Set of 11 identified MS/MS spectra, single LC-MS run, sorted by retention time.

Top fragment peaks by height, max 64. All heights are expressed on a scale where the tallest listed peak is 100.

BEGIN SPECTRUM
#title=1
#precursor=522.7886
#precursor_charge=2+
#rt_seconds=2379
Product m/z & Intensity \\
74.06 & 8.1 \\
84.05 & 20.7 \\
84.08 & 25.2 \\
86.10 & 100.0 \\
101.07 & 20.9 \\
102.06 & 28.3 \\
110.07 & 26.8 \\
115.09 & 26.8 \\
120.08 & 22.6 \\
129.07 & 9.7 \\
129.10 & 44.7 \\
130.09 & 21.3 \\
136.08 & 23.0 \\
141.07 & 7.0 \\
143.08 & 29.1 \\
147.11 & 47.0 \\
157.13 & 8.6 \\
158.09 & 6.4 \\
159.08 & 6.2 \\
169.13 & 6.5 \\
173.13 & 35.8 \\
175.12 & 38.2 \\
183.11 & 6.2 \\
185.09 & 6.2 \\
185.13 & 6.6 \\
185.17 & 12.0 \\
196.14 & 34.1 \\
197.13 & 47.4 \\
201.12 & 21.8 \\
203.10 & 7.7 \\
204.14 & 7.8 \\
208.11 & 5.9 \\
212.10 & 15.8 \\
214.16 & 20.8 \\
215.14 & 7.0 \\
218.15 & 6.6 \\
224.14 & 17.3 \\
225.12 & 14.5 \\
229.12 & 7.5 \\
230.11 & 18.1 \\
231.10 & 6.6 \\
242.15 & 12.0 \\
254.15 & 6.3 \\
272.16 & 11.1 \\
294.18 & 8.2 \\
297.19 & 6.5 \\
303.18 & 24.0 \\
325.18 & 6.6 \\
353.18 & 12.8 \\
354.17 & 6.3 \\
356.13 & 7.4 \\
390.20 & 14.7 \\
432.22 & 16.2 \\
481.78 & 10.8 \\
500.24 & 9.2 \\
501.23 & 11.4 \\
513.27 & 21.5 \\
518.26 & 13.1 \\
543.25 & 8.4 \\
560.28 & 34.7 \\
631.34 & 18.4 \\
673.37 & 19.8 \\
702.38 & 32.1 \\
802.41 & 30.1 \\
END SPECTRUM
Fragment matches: 147.11: y1 | 390.20: y3 | 518.26: y4 | 631.34: y5 | 702.38: y6 | 143.08: b2 | 230.11: b3 | 129.10: y1-H2O | 130.09: y1-NH3 | 500.24: y4-H2O | 501.23: y4-NH3 | 212.10: b3-H2O | 325.18: b4-H2O | 115.09: a2 | 254.15: int ASL-H2O | 272.16: int ASL | 84.05: immonium E-H2O | 84.08: immonium K-NH3 | 86.10: immonium L/I | 101.07: immonium Q | 102.06: immonium E
Best hit: AASLAIQNEK (0.99)

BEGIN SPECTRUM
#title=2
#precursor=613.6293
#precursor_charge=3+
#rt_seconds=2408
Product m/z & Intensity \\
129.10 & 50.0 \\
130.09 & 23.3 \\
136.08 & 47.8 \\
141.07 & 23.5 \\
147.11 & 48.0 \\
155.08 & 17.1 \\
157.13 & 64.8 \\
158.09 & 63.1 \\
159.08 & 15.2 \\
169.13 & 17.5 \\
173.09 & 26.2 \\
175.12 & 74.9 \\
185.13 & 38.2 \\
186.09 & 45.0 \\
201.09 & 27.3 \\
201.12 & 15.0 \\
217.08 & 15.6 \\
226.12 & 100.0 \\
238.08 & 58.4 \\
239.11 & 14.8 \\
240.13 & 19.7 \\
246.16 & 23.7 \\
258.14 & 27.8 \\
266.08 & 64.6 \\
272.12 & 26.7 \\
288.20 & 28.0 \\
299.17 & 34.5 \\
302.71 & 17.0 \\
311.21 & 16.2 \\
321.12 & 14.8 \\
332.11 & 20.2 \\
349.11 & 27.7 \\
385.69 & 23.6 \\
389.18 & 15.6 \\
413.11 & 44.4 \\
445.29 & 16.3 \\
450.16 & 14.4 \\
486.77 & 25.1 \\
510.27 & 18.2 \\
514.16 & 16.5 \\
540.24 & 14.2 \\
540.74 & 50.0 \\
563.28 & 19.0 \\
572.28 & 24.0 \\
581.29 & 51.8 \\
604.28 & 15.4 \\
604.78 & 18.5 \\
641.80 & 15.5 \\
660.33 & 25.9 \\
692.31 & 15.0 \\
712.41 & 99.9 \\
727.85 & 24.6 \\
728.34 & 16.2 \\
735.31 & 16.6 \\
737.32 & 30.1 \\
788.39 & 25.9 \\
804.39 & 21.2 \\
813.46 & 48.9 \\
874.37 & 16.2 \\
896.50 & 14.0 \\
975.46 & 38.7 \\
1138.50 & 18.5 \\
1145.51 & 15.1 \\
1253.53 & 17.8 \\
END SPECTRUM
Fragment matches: 147.11: y1 | 737.32: y7 | 874.37: y8 | 1145.51: y11 | 641.80: y12^2 | 692.31: y13^2 | 727.85: y14^2 | 201.09: b2 | 272.12: b3 | 129.10: y1-H2O | 130.09: y1-NH3 | 258.14: y2-H2O | 173.09: a2
Best hit: EAAIATHSALHGGMSEEK (0.99)

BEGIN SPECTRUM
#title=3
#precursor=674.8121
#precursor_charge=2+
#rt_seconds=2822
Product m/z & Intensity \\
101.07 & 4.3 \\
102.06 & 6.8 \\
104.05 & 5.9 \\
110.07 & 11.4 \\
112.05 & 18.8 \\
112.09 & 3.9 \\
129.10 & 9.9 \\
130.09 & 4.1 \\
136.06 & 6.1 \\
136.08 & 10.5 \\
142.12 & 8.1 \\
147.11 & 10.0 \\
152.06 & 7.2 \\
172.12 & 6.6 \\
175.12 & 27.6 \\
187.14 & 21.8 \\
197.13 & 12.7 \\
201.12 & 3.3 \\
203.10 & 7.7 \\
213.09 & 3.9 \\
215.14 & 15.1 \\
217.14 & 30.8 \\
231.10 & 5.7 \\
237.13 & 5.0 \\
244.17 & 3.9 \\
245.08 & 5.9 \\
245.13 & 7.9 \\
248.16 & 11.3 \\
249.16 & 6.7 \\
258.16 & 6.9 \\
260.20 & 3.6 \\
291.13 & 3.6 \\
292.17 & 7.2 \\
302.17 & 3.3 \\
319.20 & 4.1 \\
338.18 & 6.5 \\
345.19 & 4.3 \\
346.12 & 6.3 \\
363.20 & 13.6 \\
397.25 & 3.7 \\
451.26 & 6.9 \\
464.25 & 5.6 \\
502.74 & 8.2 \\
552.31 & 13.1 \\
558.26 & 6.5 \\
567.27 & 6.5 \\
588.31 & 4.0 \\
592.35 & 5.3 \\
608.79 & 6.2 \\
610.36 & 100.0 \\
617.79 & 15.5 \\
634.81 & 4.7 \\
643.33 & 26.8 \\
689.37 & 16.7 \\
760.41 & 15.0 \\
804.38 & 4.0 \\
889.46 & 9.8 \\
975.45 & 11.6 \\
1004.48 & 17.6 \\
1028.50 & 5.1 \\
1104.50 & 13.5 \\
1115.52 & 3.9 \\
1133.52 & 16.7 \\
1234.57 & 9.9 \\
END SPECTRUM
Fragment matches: 175.12: y1 | 588.31: y5 | 804.38: y7 | 975.45: y9 | 1104.50: y10 | 245.13: b2 | 217.14: a2 | 102.06: immonium E | 104.05: immonium M | 112.09: immonium R-NH3
Best hit: MLEGNSEENGLR (0.90)
Likely interfering peptide: ITEDEAHTLYR [z=2] - 215.14: b2 | 338.18: y2 | 451.26: y3 | 552.31: y4 | 689.37: y5 | 760.41: y6 | 889.46: y7 | 1004.48: y8 | 1133.52: y9 | 1234.57: y10

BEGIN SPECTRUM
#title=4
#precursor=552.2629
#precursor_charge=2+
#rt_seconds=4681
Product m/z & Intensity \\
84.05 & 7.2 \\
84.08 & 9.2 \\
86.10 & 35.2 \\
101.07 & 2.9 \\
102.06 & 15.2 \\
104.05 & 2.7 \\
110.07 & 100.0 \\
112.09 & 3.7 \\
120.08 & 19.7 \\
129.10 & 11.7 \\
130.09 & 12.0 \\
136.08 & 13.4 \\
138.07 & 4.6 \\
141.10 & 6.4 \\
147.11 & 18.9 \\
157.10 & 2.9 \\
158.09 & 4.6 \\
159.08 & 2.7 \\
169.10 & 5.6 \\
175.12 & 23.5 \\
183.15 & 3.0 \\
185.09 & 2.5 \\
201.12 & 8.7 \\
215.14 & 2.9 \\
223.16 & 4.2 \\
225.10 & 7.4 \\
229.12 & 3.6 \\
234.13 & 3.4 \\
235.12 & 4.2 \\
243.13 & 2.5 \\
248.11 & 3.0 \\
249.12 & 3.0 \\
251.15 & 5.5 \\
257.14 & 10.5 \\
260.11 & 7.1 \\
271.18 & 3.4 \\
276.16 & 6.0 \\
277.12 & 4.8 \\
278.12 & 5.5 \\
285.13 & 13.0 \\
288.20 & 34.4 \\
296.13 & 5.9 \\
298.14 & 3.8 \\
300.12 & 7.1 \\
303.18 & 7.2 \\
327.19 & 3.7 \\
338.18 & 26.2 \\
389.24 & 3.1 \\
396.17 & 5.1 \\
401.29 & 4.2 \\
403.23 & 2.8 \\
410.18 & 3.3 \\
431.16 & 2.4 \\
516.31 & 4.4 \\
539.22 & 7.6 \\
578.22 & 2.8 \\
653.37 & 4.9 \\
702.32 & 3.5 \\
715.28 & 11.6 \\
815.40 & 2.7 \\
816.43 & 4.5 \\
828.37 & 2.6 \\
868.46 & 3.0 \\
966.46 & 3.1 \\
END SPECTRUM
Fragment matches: 147.11: y1 | 276.16: y2 | 389.24: y3 | 966.46: y7 | 285.13: b2 | 715.28: b5 | 828.37: b6 | 129.10: y1-H2O | 130.09: y1-NH3 | 396.17: b3-H2O | 257.14: a2 | 201.12: int DI-CO | 215.14: int IE-CO | 229.12: int DI | 243.13: int IE | 249.12: int FE-CO | 277.12: int FE | 431.16: int EWD | 578.22: int FEWD | 84.05: immonium E-H2O | 84.08: immonium K-NH3 | 86.10: immonium L/I | 102.06: immonium E | 110.07: immonium H | 120.08: immonium F
Best hit: HFEWDIEK (0.99)
Likely interfering peptide: HSANEVFTEVNHLR [z=3] - 175.12: y1 | 225.10: b2 | 288.20: y2 | 296.13: b3 | 410.18: b4 | 539.22: b5 | 868.46: y7

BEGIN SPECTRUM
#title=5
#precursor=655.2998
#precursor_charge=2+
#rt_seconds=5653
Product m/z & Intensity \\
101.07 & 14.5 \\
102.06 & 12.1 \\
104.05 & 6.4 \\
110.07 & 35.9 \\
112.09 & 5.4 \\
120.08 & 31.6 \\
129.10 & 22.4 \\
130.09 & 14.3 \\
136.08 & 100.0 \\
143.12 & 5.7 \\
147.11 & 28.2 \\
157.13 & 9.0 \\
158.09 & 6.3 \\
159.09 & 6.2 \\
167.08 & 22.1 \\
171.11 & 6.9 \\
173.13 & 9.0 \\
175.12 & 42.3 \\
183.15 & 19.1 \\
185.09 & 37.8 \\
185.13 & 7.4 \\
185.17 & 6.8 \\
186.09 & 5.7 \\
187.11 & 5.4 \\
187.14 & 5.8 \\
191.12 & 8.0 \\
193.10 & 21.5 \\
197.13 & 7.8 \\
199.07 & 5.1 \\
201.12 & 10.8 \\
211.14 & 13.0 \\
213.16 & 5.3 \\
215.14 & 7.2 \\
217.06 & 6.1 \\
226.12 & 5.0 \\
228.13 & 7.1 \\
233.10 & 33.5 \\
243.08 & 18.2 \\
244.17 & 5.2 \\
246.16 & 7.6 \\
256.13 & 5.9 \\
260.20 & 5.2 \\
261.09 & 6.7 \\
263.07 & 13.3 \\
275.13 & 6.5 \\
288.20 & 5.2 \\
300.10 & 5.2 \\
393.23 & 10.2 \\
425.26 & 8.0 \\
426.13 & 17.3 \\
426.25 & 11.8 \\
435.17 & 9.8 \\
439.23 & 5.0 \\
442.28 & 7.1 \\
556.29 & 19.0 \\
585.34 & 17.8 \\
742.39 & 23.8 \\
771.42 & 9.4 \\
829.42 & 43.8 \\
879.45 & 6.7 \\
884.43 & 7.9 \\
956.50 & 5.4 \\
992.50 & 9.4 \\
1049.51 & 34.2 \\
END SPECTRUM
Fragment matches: 175.12: y1 | 246.16: y2 | 393.23: y3 | 556.29: y4 | 742.39: y6 | 829.42: y7 | 992.50: y8 | 1049.51: y9 | 261.09: b2 | 158.09: y1-NH3 | 243.08: b2-H2O | 300.10: b3-H2O | 102.06: a1 | 233.10: a2 | 187.11: int SV | 104.05: immonium M | 112.09: immonium R-NH3 | 120.08: immonium F | 136.08: immonium Y
Best hit: EMGYSSVYFAR (0.99)

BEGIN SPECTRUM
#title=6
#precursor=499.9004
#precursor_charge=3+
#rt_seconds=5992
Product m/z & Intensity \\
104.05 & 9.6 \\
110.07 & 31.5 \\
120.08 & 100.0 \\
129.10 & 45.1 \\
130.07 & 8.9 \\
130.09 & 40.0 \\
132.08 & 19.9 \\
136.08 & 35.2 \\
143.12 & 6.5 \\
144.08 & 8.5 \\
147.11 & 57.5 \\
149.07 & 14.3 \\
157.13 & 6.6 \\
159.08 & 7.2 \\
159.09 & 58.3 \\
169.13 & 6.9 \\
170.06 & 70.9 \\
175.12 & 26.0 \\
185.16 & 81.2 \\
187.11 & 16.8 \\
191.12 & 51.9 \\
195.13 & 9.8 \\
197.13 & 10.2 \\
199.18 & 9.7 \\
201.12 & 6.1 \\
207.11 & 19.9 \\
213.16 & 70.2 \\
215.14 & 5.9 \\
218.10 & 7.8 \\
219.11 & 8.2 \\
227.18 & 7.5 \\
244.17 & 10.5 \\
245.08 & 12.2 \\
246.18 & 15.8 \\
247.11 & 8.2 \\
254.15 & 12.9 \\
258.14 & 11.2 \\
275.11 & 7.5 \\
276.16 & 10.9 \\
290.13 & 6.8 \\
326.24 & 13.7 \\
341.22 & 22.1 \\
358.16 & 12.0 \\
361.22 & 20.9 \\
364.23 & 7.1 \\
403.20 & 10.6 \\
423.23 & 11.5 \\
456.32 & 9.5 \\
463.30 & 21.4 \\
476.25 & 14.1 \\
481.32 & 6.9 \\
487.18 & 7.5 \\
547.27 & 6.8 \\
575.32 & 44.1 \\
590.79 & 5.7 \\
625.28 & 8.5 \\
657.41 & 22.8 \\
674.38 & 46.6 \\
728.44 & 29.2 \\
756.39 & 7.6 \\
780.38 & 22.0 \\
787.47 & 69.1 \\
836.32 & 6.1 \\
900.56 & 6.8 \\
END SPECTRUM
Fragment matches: 147.11: y1 | 246.18: y2 | 547.27: y9^2 | 590.79: y10^2 | 129.10: y1-H2O | 130.09: y1-NH3 | 290.13: a2 | 104.05: immonium M | 110.07: immonium H | 120.08: immonium F | 136.08: immonium Y | 159.09: immonium W
Best hit: WMSFGDHEYVVK (0.90)

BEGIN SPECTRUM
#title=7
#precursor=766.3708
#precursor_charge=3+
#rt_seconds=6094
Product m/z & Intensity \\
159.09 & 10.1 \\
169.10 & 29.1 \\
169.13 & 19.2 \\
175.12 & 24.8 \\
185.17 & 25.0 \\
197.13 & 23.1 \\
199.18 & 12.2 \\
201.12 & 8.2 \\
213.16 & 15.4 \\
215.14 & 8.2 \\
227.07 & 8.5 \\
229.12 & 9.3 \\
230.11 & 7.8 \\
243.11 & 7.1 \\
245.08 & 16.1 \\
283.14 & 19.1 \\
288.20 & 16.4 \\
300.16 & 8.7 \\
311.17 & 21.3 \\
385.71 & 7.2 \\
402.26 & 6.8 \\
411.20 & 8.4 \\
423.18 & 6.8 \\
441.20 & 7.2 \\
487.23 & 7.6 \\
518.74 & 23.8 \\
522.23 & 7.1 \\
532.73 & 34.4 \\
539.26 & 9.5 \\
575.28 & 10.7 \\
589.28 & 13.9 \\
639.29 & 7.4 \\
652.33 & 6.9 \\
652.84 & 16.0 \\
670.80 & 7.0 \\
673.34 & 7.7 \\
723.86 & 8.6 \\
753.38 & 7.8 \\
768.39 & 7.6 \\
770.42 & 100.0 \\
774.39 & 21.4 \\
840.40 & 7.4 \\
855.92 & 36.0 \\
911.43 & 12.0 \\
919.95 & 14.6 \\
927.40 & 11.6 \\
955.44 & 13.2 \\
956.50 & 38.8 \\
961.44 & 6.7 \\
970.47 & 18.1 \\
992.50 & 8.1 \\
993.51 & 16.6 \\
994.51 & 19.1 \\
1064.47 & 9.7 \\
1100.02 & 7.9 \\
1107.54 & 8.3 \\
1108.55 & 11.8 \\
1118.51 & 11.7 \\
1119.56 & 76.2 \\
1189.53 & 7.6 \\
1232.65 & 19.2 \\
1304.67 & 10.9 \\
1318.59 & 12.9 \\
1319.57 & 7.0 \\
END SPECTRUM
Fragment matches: 175.12: y1 | 402.26: y3 | 673.34: y12^2 | 723.86: y13^2 | 774.39: y14^2 | 855.92: y15^2 | 919.95: y16^2 | 970.47: y17^2 | 245.08: b2 | 911.43: y16-NH3^2 | 227.07: b2-H2O | 441.20: b4-H2O
Best hit: EDLTQYTTVEVVGTDEDRAR (0.90)
Likely interfering peptide: PANQQVEC[Carbamidomethyl]HIYWPQQELR [z=3] - 169.10: b2 | 283.14: b3 | 288.20: y2 | 411.20: b4 | 539.26: b5 | 770.42: y6 | 927.40: b8 | 956.50: y7 | 1119.56: y8 | 1232.65: y9

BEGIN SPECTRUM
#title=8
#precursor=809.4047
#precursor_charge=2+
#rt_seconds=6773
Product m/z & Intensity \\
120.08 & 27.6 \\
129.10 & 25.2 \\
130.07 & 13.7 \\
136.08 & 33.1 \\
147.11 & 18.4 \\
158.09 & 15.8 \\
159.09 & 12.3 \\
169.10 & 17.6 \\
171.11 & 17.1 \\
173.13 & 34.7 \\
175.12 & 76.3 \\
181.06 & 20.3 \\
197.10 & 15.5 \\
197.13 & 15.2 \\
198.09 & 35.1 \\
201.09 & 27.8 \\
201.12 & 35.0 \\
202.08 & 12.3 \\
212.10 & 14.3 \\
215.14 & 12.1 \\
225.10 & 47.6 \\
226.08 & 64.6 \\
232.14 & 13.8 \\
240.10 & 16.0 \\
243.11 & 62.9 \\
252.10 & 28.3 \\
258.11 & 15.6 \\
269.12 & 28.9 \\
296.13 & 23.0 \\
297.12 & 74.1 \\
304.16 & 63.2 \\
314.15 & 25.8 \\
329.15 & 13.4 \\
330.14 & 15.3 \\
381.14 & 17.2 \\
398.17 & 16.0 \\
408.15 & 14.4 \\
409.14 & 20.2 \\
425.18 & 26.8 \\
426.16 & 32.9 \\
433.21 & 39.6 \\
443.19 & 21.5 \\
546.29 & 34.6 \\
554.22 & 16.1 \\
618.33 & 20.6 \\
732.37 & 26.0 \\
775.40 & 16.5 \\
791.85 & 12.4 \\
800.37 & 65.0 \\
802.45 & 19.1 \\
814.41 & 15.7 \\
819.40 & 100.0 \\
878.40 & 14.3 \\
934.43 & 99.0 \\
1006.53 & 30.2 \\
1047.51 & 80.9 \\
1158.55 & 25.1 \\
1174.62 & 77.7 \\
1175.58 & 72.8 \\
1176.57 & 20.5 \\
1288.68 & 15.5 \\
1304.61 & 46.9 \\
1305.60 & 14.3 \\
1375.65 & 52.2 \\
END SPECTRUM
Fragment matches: 175.12: y1 | 232.14: y2 | 618.33: y6 | 802.45: y8 | 1006.53: y10 | 1174.62: y12 | 1288.68: y13 | 202.08: b2 | 330.14: b3 | 158.09: y1-NH3 | 120.08: immonium F
Best hit: SNQNPAGFALGSIEGR (0.99)
Likely interfering peptide: QNAEQLDSWLEER [z=2] - 243.11: b2 | 304.16: y2 | 314.15: b3 | 433.21: y3 | 443.19: b4 | 546.29: y4 | 732.37: y5 | 819.40: y6 | 934.43: y7 | 1047.51: y8 | 1304.61: y10 | 1375.65: y11

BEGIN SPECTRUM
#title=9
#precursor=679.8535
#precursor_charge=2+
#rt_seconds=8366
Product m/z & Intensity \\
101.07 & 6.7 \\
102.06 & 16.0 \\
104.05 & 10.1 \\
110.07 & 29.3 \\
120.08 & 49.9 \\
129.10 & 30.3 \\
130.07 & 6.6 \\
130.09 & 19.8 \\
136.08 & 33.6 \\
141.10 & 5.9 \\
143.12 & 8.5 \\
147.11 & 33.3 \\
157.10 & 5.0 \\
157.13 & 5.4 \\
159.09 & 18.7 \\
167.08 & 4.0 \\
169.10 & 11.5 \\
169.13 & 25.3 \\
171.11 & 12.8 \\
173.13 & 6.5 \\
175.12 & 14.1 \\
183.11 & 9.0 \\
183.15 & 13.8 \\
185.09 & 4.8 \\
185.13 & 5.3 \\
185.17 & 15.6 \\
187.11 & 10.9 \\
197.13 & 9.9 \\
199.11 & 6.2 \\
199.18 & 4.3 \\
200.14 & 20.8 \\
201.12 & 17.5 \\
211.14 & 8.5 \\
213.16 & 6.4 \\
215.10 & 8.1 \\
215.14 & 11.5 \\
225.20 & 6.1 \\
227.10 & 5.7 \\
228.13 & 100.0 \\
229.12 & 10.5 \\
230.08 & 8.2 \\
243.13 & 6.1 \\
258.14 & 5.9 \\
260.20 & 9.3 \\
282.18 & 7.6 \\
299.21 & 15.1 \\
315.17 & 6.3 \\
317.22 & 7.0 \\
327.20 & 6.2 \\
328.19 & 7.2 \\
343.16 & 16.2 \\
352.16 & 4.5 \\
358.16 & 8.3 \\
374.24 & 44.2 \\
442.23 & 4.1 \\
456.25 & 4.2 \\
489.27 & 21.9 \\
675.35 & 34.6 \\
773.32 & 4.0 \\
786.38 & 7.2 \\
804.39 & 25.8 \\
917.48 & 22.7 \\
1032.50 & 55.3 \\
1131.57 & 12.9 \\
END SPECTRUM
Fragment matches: 147.11: y1 | 260.20: y2 | 317.22: y3 | 374.24: y4 | 489.27: y5 | 675.35: y6 | 804.39: y7 | 917.48: y8 | 1032.50: y9 | 1131.57: y10 | 228.13: b3 | 327.20: b4 | 442.23: b5 | 129.10: y1-H2O | 130.09: y1-NH3 | 299.21: y3-H2O | 786.38: y7-H2O | 200.14: a3 | 143.12: int GL-CO | 171.11: int GL | 185.17: int LV-CO | 187.11: int VD-CO | 201.12: int DL-CO | 213.16: int LV | 215.10: int VD | 215.14: int LE-CO | 229.12: int DL | 230.08: int DGG | 243.13: int LE | 328.19: int LVD | 343.16: int DGGL | 358.16: int DLE | 102.06: immonium E | 159.09: immonium W
Best hit: GGLVDLEWDGGLK (0.99)

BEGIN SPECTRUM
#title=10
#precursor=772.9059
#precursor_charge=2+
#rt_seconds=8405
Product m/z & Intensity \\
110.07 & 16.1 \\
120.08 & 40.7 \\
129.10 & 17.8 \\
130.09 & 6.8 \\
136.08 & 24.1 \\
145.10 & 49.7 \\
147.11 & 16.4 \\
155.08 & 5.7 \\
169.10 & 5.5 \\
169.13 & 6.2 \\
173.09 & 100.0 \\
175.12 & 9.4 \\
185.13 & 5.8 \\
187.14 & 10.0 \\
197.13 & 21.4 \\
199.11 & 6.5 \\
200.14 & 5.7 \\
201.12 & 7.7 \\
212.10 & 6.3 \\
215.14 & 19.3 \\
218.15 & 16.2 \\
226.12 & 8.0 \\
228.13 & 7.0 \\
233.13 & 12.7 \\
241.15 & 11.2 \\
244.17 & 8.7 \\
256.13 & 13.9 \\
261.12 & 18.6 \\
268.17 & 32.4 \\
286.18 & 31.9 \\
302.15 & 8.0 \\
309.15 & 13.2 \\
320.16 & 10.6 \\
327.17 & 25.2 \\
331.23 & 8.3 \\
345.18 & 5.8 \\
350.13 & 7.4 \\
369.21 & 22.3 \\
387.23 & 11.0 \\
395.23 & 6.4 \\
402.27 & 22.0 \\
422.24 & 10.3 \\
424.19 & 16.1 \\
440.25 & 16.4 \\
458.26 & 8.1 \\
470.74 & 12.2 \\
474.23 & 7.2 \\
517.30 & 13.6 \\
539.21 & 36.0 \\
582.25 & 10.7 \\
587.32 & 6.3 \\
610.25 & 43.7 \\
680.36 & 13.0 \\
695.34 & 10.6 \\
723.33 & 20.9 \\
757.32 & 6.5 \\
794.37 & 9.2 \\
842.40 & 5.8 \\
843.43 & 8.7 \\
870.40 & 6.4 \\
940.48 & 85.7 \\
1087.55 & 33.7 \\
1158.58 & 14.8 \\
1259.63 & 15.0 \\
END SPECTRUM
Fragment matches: 147.11: y1 | 218.15: y2 | 331.23: y3 | 402.27: y4 | 517.30: y5 | 680.36: y6 | 843.43: y7 | 940.48: y8 | 470.74: y8^2 | 1087.55: y9 | 1158.58: y10 | 1259.63: y11 | 173.09: b2 | 286.18: b3 | 387.23: b4 | 458.26: b5 | 129.10: y1-H2O | 130.09: y1-NH3 | 200.14: y2-H2O | 201.12: y2-NH3 | 155.08: b2-H2O | 268.17: b3-H2O | 369.21: b4-H2O | 440.25: b5-H2O | 587.32: b6-H2O | 145.10: a2 | 185.13: int AL | 187.14: int LT-CO | 197.13: int LT-H2O | 215.14: int LT | 233.13: int PY-CO | 261.12: int PY | 302.15: int TAF-H2O | 320.16: int TAF | 350.13: int YDA | 424.19: int PYY | 539.21: int PYYD | 610.25: int PYYDA | 723.33: int PYYDAI | 120.08: immonium F | 136.08: immonium Y
Best hit: TALTAFPYYDAIAK (0.99)

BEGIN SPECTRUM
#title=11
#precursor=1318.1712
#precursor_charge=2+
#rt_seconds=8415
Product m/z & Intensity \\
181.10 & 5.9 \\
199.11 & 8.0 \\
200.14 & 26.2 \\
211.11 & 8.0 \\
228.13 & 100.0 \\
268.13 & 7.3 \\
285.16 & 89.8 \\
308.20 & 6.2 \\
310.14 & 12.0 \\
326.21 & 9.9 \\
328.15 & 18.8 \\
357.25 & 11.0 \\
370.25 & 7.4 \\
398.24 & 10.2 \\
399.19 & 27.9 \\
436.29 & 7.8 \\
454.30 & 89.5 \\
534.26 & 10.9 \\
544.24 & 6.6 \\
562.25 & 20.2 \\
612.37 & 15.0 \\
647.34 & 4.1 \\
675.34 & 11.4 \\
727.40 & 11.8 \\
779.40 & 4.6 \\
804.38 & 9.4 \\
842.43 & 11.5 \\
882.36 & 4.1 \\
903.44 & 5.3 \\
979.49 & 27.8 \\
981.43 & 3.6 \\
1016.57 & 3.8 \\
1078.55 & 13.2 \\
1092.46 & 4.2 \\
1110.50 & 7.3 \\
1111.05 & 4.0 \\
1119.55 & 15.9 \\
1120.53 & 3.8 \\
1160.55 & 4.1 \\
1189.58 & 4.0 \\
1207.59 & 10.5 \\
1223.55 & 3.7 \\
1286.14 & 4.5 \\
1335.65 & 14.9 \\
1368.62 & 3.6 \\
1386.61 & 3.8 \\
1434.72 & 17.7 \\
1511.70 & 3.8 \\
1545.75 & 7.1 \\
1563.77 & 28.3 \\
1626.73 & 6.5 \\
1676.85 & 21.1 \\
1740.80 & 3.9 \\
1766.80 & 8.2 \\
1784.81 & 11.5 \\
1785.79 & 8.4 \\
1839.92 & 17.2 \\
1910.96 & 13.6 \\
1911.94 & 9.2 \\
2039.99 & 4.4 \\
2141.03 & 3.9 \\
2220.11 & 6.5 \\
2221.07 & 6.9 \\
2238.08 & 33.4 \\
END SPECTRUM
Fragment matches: 357.25: y3 | 454.30: y4 | 612.37: y6 | 727.40: y7 | 842.43: y8 | 979.49: y9 | 1078.55: y10 | 1207.59: y11 | 1335.65: y12 | 1434.72: y13 | 1563.77: y14 | 1676.85: y15 | 1839.92: y16 | 1910.96: y17 | 2039.99: y18 | 2141.03: y19 | 2238.08: y20 | 1119.55: y20^2 | 228.13: b2 | 285.16: b3 | 398.24: b4 | 436.29: y4-H2O | 1189.58: y11-H2O | 1545.75: y14-H2O | 2221.07: y20-NH3 | 1111.05: y20-NH3^2 | 211.11: b2-NH3 | 268.13: b3-NH3 | 779.40: b8-NH3 | 200.14: a2 | 370.25: a4 | 181.10: int PT-H2O | 199.11: int PT | 308.20: int PPI | 310.14: int PTE-H2O | 328.15: int PTE | 399.19: int PTEA | 562.25: int PTEAY | 675.34: int PTEAYI
Best hit: NIGLPTEAYIEVQEVHDDGTPPIK (0.99)

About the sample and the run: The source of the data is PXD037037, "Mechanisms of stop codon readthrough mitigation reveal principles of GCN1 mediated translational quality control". Organisms in this study: Caenorhabditis elegans and Homo sapiens. Digestion enzyme: trypsin. Tandem mass spectra were obtained on Q Exactive HF by means of HCD fragmentation.